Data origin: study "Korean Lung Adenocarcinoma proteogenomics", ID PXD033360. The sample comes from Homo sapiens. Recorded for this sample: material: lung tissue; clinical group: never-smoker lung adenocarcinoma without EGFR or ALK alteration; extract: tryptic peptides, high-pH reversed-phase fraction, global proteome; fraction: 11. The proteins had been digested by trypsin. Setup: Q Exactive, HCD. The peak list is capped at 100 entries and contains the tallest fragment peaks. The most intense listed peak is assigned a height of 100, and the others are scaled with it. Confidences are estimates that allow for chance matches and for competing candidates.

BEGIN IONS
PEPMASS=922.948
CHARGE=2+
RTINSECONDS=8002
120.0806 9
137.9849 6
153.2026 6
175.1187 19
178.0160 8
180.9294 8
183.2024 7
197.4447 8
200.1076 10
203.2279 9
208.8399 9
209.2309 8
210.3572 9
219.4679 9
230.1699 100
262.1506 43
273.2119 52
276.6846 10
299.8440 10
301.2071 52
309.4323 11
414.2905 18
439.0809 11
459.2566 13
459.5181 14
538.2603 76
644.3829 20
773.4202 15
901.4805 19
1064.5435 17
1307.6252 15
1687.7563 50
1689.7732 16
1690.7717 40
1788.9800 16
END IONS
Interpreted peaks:
y1 +R	175.12
y2 +S	262.15
y4 +FE	538.26
b1 +(+229.16)-A	301.21
b2 +L	414.29
b4 +TE	644.38
b5 +E	773.42
b6 +Q	901.48
b7 +Y	1064.54
b9 +QD	1307.63
a1	273.21
immonium F	120.08
cleaved tag	230.17
Best hit: (+229.16)-ALTEEQYQDFESR
Confidence: very high
Lower-ranked matches: n/a
Formula: C77[13C]4H122N19[15N]O29; Theoretical neutral mass: 1843.8791 Da; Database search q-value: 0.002; Protein: Probable phospholipid-transporting ATPase IIB (ATP9B, O43861); Position in protein: 694-706; Species: Homo sapiens; Observed mass: 1843.881 Da; Order not shown by the fragments: T3-E4, Q8-D9, F10-E11